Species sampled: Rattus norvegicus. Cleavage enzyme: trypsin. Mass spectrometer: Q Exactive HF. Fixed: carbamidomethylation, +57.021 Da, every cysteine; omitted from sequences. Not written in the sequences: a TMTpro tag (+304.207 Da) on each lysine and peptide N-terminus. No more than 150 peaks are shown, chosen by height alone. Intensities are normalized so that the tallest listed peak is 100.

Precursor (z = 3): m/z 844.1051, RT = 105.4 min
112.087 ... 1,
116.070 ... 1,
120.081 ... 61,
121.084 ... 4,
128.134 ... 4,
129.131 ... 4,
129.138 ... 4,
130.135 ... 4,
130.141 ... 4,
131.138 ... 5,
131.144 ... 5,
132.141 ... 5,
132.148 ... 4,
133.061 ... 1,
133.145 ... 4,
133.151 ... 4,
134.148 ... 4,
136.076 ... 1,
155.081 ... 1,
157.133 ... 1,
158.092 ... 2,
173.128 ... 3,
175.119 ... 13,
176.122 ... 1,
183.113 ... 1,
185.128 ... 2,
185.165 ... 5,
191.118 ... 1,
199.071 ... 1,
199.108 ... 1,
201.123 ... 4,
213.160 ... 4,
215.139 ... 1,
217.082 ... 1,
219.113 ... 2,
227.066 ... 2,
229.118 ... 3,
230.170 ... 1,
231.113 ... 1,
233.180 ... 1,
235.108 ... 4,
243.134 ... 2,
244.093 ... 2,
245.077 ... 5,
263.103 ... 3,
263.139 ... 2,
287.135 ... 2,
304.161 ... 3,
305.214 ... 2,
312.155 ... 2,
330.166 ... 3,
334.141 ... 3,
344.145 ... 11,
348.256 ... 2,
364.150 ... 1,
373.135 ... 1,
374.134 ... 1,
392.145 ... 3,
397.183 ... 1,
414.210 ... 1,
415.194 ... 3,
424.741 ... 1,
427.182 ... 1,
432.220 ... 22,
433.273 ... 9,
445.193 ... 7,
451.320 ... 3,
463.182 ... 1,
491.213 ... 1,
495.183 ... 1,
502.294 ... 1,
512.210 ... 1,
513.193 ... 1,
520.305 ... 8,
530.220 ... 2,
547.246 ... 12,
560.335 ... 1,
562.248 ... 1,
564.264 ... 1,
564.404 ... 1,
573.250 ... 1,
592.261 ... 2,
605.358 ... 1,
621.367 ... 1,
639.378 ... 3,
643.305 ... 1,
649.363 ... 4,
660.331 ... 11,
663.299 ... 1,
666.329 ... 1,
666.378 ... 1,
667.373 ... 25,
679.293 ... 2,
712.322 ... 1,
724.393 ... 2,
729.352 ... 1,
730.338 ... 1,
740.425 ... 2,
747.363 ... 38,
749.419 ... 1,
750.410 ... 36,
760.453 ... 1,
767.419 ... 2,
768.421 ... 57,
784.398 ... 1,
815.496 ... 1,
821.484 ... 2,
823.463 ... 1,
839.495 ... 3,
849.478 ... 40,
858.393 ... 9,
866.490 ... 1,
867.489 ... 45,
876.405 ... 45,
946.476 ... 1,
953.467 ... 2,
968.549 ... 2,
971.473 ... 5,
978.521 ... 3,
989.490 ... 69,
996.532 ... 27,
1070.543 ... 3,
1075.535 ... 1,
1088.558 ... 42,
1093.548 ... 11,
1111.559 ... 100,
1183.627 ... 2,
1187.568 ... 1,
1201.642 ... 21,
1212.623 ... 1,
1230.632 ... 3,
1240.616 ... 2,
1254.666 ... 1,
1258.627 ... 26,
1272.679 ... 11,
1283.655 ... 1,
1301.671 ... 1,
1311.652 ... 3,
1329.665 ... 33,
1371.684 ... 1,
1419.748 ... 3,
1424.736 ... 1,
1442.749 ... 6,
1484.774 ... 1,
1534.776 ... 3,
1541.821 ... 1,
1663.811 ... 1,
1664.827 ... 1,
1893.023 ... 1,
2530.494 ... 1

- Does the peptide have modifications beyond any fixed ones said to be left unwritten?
  No modifications to list.

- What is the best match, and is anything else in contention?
  QSFTVEDFALVLESIDQER - very strong, 99%

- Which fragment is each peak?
  112.087	imm. R-17
120.081	imm. F
121.084	imm. F+i
128.134	reporter ion
129.131	reporter ion
129.138	reporter ion
130.135	reporter ion
130.141	reporter ion
131.138	reporter ion
131.144	reporter ion
132.141	reporter ion
132.148	reporter ion
133.145	reporter ion
133.151	reporter ion
134.148	reporter ion
157.133	internal-AL-28
158.092	y(1)-17
173.128	internal-TV-28
175.119	y(1)
176.122	y(1)+i
183.113	internal-TV-18
185.128	internal-AL
185.165	internal-LV-28
191.118	internal-FA-28
199.071	internal-ES-18
201.123	internal-TV
213.160	internal-LV
215.139	internal-LE-28
217.082	internal-ES
219.113	internal-FA
227.066	internal-ED-18
229.118	internal-VE
235.108	internal-SF
243.134	internal-LE
244.093	internal-DQ
245.077	internal-ED
263.103	internal-DF
287.135	y(2)-17
304.161	y(2)
305.214	tag ion
312.155	internal-TVE-18
330.166	internal-TVE
334.141	internal-DFA
344.145	internal-VED
373.135	internal-DQE
374.134	internal-EDF-18
392.145	internal-EDF
414.210	y(3)-18
415.194	y(3)-17
432.220	y(3)
433.273	b(1)
445.193	internal-TVED
463.182	internal-EDFA
491.213	internal-VEDF
502.294	b(2)-18
520.305	b(2)
530.220	y(4)-17
547.246	y(4)
639.378	a(3)
643.305	y(5)-17
649.363	b(3)-18
660.331	y(5)
667.373	b(3)
729.352	y(6)-18
730.338	y(6)-17
740.425	a(4)
747.363	y(6)
750.410	b(4)-18
768.421	b(4)
839.495	a(5)
849.478	b(5)-18
858.393	y(7)-18
867.489	b(5)
876.405	y(7)
971.473	y(8)-18
978.521	b(6)-18
989.490	y(8)
996.532	b(6)
1070.543	y(9)-18
1088.558	y(9)
1093.548	b(7)-18
1111.559	b(7)
1183.627	y(10)-18
1201.642	y(10)
1230.632	a(8)
1240.616	b(8)-18
1254.666	y(11)-18
1258.627	b(8)
1272.679	y(11)
1301.671	a(9)
1311.652	b(9)-18
1329.665	b(9)
1419.748	y(12)
1424.736	b(10)-18
1442.749	b(10)
1534.776	y(13)
1541.821	b(11)
1663.811	y(14)
1664.827	y(14)+i

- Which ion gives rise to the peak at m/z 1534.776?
  m/z 1534.776 is due to y(13), that is, the last 13 residues (DFALVLESIDQER), charge 1+.